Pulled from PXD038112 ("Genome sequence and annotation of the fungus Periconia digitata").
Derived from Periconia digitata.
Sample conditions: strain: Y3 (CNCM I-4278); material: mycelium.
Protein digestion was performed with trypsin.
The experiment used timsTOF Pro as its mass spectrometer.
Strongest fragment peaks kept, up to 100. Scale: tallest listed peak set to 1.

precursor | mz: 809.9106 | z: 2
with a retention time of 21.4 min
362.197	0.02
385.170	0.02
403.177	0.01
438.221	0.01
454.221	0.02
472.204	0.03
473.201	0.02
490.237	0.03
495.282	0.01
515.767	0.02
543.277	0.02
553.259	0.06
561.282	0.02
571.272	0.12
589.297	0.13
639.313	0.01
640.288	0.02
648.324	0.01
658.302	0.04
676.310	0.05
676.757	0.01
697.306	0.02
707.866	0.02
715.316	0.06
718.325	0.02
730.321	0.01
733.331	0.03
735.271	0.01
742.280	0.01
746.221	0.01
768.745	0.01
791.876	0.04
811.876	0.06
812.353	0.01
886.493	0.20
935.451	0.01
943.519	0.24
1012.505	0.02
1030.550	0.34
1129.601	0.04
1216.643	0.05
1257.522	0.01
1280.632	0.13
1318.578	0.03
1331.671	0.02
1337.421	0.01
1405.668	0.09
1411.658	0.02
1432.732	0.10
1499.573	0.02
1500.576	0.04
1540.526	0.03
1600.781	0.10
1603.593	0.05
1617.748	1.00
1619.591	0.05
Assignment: SVTDSVSGPSIVQSGAK
Confidence: 99%
PTMs: none
Chemical formula: C67H115N19O27
Intensity explained: 39%
Cleavages seen: 8 of 16
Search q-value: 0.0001
Taxon: Periconia digitata
Specificity: one end was not made by the enzyme
Fragment matches:
y11	1030.550
y10	943.519
y9	886.493
b6-H2O	571.272
y15	1432.732
b8-H2O	715.316
b7	676.310
y13	1216.643
y12	1129.601
b7-H2O	658.302
b5-H2O	472.204
b8	733.331
b11-H2O	1012.505
y15-H2O²⁺	707.866
y4	362.197
y14	1331.671
b4-H2O	385.170
y11²⁺	515.767
b4	403.177